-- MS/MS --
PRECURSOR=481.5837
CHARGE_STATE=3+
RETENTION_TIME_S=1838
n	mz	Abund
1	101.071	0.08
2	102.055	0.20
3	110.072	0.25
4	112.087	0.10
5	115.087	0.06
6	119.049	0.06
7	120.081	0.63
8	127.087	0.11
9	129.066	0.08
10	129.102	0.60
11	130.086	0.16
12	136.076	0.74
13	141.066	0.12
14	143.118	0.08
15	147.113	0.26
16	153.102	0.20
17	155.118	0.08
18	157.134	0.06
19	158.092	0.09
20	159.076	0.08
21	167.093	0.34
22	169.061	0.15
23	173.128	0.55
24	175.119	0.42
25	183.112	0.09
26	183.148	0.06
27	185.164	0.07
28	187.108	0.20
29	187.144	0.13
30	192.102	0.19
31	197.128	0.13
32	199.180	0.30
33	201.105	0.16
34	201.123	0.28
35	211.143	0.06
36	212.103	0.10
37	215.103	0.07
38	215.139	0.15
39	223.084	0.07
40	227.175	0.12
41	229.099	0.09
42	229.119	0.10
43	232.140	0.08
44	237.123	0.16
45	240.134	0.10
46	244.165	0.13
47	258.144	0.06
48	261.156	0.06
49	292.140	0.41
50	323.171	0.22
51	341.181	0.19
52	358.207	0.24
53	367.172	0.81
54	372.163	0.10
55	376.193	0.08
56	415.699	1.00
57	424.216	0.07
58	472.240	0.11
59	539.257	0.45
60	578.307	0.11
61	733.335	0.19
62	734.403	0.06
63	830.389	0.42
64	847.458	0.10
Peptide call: EGSLLLPH(+57.02)YNSR, 0.35; or EGSILLPH(+57.02)YNSR, 0.35; or something unlisted, 0.30
Labelled peaks (top candidate): 102.055 [a1+], 110.072 [immonium H], 112.087 [immonium R-NH3], 136.076 [immonium Y], 158.092 [y1-NH3+], 159.076 [a2+], 169.061 [b2-H2O+], 175.119 [y1+], 240.134 [internal-GSL-H2O], 258.144 [internal-GSL], 367.172 [y5++], 376.193 [y3+], 415.699 [y6++], 472.240 [y7++], 539.257 [y4+], 733.335 [y5+], 830.389 [y6+]

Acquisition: Protease for the digest: trypsin. Fragmented using HCD.